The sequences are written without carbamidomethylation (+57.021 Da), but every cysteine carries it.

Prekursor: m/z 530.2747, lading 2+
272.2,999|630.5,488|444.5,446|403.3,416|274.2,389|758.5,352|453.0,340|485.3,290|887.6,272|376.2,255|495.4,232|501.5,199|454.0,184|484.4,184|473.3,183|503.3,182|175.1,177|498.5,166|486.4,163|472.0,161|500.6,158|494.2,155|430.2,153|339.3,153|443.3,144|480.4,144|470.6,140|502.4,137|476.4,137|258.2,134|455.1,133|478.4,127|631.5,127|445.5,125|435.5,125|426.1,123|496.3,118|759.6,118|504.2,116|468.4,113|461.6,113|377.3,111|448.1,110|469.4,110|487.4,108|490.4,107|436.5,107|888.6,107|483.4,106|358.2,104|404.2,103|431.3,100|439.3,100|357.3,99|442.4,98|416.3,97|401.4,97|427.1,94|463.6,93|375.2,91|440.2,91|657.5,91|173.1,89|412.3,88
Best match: TAEQVQEVR - highly likely, 95%
Chemical formula: C43H74N14O17
Error: -0.7 ppm
Share of listed intensity explained: 30%
From protein: Pyruvate kinase (TCDM_00417, V5C1M1)
Organism: Trypanosoma cruzi
Neutral mass: 1058.535 Da
Stretches of unproven order: T1-A2, V5-Q6, E7-V8
Interpreted peaks: {"y1": 175.1, "y3": 403.3, "y5": 630.5, "y6": 758.5, "y7": 887.6, "y7++": 444.5, "b2": 173.1, "b4": 430.2, "b6": 657.5, "y2 or a3": 274.2, "y3 M+1": 404.2, "y5 M+1": 631.5, "y6 M+1": 759.6, "y7 M+1": 888.6}

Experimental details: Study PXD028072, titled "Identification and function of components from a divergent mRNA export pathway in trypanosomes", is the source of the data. Sample source (organism): Trypanosoma cruzi Dm28c. Sample details: strain: Dm28c; genotype: wild type. Protease for the digest: trypsin. The mass spectrometer used for acquisition was LTQ Orbitrap XL ETD. Fragment masses are of low resolution, good to about 0.5 m/z.